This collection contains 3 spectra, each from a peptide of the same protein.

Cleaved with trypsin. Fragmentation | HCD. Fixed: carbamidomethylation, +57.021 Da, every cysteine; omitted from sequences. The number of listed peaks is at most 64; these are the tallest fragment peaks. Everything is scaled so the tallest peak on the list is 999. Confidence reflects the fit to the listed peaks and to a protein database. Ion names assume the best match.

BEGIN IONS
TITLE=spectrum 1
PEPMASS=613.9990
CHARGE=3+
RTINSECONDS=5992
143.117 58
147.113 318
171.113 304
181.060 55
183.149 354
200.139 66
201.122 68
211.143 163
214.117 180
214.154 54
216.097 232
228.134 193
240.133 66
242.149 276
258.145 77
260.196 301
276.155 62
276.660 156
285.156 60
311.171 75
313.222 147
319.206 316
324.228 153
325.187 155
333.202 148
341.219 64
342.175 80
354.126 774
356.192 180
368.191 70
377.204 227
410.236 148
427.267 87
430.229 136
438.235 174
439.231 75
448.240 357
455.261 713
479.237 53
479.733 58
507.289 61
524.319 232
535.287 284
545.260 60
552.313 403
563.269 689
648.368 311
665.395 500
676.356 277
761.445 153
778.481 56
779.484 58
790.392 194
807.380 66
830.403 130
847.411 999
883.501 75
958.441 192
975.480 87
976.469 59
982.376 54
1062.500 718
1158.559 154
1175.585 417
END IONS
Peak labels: 147.11 y1, 276.16 y2, 377.20 y3, 448.24 y4, 563.27 y5, 676.36 y6, 790.39 y7, 847.41 y8, 975.48 y9, 1062.50 y10, 1175.59 y11, 171.11 b2, 242.15 b3, 341.22 b4, 455.26 b5, 552.31 b6, 665.40 b7, 778.48 b8, 258.15 y2-H2O, 430.23 y4-H2O, 545.26 y5-H2O, 958.44 y9-NH3, 479.24 y9-H2O++, 479.73 y9-NH3++, 1158.56 y11-NH3, 438.24 b5-NH3, 535.29 b6-NH3, 648.37 b7-NH3, 761.45 b8-NH3, 143.12 a2, 214.15 a3, 313.22 a4, 427.27 a5, 524.32 a6, 183.15 PI-CO internal, 200.14 NI-CO internal, 201.12 LS internal, 211.14 PI internal, 214.12 VN internal, 216.10 SQ internal, 228.13 NI internal, 285.16 AVN internal, 311.17 VNP internal, 324.23 PIL internal, 325.19 NPI internal, 342.18 GAVN internal
Putative peptide: IGAVNPILSQGNIDATEK
Assignment confidence: firm

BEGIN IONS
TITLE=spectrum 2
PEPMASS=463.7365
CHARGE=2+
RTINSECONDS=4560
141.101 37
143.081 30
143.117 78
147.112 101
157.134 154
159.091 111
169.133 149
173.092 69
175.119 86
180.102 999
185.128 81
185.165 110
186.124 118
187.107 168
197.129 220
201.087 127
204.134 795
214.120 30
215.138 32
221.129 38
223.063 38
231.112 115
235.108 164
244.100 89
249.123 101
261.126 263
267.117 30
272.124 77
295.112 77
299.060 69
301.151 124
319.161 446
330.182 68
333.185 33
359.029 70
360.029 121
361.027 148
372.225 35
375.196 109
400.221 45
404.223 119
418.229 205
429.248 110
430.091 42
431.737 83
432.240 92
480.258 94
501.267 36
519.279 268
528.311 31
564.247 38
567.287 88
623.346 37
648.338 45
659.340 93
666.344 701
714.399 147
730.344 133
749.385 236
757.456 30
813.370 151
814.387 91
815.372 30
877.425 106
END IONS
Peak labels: 147.11 y1, 204.13 y2, 319.16 y3, 418.23 y4, 519.28 y5, 666.34 y6, 261.13 b2, 186.12 y2-H2O, 187.11 y2-NH3, 301.15 y3-H2O, 400.22 y4-H2O, 501.27 y5-H2O, 648.34 y6-H2O, 749.39 y7-CH4SO, 197.13 b2-CH4SO, 659.34 b6-CH4SO, 431.74 parent-CH4SO++, 272.12 VDG internal
Putative peptide: LM[Oxidation]FTVDGK
Assignment confidence: firm

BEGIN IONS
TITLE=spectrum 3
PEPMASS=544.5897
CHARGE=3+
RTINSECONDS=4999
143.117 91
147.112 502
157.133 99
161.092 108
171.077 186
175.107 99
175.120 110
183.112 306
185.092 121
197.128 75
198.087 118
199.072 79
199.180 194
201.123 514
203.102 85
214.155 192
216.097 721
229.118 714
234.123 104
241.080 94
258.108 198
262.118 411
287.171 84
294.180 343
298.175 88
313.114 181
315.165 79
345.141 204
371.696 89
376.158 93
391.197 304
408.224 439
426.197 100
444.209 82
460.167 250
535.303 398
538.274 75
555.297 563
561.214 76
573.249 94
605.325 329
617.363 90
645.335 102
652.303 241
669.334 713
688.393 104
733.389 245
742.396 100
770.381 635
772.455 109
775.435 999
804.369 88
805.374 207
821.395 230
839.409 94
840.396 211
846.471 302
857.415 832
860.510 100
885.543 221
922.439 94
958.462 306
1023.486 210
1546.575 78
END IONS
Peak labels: 147.11 y1, 294.18 y2, 408.22 y3, 555.30 y4, 669.33 y5, 770.38 y6, 857.42 y7, 958.46 y8, 229.12 b2, 444.21 b4, 573.25 b5, 391.20 y3-NH3, 652.30 y5-NH3, 839.41 y7-H2O, 840.40 y7-NH3, 426.20 b4-H2O, 201.12 a2, 175.11 TT-CO internal, 185.09 TT-H2O internal, 198.09 SQ-H2O internal, 203.10 TT internal, 216.10 SQ internal, 234.12 NF-CO internal, 258.11 QE internal, 262.12 NF internal, 345.14 SQE internal, 376.16 NFN internal, 460.17 DSQE internal
Putative peptide: LDSQETTSTNFNFK
Assignment confidence: firm
Probable second peptide in the scan: GSGISAEILSR, 2+, precursor 545.30. Ions: 175.12 y1, 315.17 b4, 617.36 y5, 688.39 y6, 775.44 y7

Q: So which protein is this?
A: Flagellar hook protein FlgE (B9G79_02495, A0A1Z3N4W1, Bdellovibrio bacteriovorus).

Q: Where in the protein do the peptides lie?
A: IGAVNPILSQGNIDATEK (66-83), LMFTVDGK (242-249), LDSQETTSTNFNFK (250-263).

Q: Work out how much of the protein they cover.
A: The coverage comes to 40 of 427 residues, or 9%.